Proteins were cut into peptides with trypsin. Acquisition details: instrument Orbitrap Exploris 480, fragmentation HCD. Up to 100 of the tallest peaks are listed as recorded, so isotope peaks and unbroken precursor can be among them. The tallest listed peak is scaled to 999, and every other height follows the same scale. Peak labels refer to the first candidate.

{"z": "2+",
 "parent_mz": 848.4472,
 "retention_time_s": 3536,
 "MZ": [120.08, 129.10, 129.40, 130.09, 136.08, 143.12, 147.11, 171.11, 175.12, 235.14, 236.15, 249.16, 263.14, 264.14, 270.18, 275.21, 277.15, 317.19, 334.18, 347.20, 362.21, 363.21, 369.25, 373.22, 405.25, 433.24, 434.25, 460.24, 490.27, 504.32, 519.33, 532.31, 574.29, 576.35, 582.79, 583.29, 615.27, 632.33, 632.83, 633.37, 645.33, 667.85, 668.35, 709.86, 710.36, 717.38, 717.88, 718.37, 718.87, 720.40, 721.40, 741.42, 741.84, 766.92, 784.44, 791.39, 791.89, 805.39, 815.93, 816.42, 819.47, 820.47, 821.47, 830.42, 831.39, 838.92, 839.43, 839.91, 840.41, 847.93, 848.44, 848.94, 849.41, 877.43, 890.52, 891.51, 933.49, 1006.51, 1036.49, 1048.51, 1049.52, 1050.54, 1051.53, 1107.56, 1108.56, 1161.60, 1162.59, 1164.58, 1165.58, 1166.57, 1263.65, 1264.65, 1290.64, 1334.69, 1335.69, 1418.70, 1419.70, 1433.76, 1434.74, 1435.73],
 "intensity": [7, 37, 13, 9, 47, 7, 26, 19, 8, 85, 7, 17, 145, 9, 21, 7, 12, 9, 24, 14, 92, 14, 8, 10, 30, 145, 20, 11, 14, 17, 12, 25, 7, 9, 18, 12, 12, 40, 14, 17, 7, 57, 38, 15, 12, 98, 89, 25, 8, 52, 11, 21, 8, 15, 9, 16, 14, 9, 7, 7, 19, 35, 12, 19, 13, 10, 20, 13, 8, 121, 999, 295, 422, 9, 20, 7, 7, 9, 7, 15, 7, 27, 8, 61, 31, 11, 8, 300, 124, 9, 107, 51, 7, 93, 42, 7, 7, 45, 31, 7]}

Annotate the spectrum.
120.08 immonium F
129.10 y1-H2O
130.09 y1-NH3
136.08 immonium Y
143.12 internal VA-CO
147.11 y1
171.11 internal VA
235.14 a2
236.15 a2 isotope
263.14 b2
264.14 b2 isotope
270.18 internal VVA
275.21 y2
362.21 b3
363.21 b3 isotope
369.25 internal VVAV
405.25 y3-NH3
433.24 b4
434.25 b4 isotope
504.32 a5
519.33 y4
532.31 b5
576.35 y5
582.79 y12++
583.29 y12++ isotope
632.33 y13++
632.83 y13++ isotope
633.37 y6
667.85 y14++
668.35 y14++ isotope
717.38 y15++
717.88 y15++ isotope
720.40 y7
721.40 y7 isotope
766.92 y16++
819.47 y8
877.43 b9
1050.54 y10
1051.53 y10 isotope
1107.56 y11
1108.56 y11 isotope
1164.58 y12
1165.58 y12 isotope
1263.65 y13
1264.65 y13 isotope
1334.69 y14
1335.69 y14 isotope
1433.76 y15

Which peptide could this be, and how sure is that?
1. YVVAVGGC(+57.02)AVSGGPFKK (prob. 99%)

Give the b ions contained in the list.
b2, b3, b4, b5 and b9.

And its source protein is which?
NADH-quinone oxidoreductase subunit B (nuoB, Q8A0F5, Bacteroides thetaiotaomicron), residues 122 to 138; the same sequence is also encoded elsewhere (other genes: 2).